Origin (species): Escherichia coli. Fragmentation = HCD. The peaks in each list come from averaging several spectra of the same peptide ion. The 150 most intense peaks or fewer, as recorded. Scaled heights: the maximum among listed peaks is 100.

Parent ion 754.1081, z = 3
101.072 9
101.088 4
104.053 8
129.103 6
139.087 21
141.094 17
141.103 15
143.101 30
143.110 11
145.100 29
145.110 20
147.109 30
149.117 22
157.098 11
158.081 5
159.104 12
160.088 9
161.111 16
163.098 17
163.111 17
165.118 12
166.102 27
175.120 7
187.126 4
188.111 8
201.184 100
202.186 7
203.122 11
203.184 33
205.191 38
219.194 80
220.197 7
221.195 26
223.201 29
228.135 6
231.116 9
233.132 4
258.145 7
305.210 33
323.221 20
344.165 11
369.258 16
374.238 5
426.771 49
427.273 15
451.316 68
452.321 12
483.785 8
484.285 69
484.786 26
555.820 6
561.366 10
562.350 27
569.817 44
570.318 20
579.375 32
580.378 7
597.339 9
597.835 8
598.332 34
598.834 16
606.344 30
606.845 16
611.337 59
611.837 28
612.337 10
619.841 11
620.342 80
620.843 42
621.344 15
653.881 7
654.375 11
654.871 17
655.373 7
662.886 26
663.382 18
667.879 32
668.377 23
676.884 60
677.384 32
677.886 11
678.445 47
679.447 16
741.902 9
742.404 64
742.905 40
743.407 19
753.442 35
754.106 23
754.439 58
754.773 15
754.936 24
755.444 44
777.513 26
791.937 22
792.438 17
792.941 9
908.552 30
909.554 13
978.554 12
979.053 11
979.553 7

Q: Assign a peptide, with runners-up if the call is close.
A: [+304.2054]-K[+304.2054]DDGNTIMVVQK[+304.2054]
Reliability: 0.99

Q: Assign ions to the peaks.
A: 101.072 = imm Q, 104.053 = imm M, 203.122 = int(MV-CO), 228.135 = int(VQ), 231.116 = int(MV), 305.210 = tag ion, 369.258 = b1 2+, 426.771 = b2 2+, 427.273 = b2 2+ 13C, 451.316 = y1, 452.321 = y1 13C, 484.285 = b3 2+, 484.786 = b3 2+ 13C, 561.366 = y2-H2O, 562.350 = y2-NH3, 569.817 = b5 2+, 570.318 = b5 2+ 13C, 579.375 = y2, 580.378 = y2 13C, 611.337 = b6-H2O 2+, 611.837 = b6-H2O 2+ 13C, 612.337 = b6-H2O 2+ 13C2, 620.342 = b6 2+, 620.843 = b6 2+ 13C, 621.344 = b6 2+ 13C2, 667.879 = b7-H2O 2+, 668.377 = b7-H2O 2+ 13C, 676.884 = b7 2+, 677.384 = b7 2+ 13C, 677.886 = b7 2+ 13C2, 678.445 = y3, 679.447 = y3 13C, 742.404 = b8 2+, 742.905 = b8 2+ 13C, 743.407 = b8 2+ 13C2, 754.106 = parent 3+, 754.439 = parent 3+ 13C, 754.773 = parent 3+ 13C2, 777.513 = y4, 791.937 = b9 2+, 792.438 = b9 2+ 13C, 792.941 = b9 2+ 13C2, 908.552 = y5, 909.554 = y5 13C

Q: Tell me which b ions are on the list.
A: b1, b2, b3, b5, b6, b7, b8 and b9.

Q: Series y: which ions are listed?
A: y1, y2, y3, y4 and y5.

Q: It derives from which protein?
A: Outer membrane lipoprotein SlyB (slyB, P0A905), residues 118 to 129.

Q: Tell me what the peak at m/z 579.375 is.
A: That peak, m/z 579.375, is y2: the last 2 residues (QK), charge 1+.